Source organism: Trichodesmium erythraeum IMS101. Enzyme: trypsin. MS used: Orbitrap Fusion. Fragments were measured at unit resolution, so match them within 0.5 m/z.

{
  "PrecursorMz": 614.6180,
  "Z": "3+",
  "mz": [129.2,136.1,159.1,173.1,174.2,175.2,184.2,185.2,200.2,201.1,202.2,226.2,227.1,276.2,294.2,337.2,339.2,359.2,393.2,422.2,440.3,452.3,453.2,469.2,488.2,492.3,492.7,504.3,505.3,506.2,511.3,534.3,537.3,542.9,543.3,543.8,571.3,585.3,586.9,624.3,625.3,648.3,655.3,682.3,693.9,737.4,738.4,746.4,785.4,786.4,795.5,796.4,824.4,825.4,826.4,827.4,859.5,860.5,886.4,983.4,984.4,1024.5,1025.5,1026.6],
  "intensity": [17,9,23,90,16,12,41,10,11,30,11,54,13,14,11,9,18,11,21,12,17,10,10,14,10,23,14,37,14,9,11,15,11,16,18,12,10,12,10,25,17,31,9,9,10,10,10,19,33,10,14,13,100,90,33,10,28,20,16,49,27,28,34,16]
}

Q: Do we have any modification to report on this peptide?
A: Yes. Present: carbamidomethylation on C10.

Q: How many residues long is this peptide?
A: Residues: 14.

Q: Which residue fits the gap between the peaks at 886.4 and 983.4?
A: A gap of 97.0 fits proline (P), residue mass 97.1.

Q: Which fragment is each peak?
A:
- 226.2: b2-H2O
- 983.4: y8
- 785.4: y6
- 648.3: y5
- 859.5: b6
- 984.4: y8 iso1
- 159.1: imm(W)
- 492.3: y8++
- 860.5: b6 iso1
- 886.4: y7
- 469.2: b4-H2O
- 585.3: y9++
- 359.2: y3
- 488.2: y4
- 786.4: y6 iso1
- 655.3: b5-H2O
- 337.2: b5++

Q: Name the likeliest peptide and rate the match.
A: ENKDWWPTHC(cam)EALR (confidence 0.99)

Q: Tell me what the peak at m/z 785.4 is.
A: Ion y6 is the peak at m/z 785.4: the last 6 residues (HCEALR), charge 1+.

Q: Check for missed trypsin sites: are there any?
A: 1 skipped, after K3.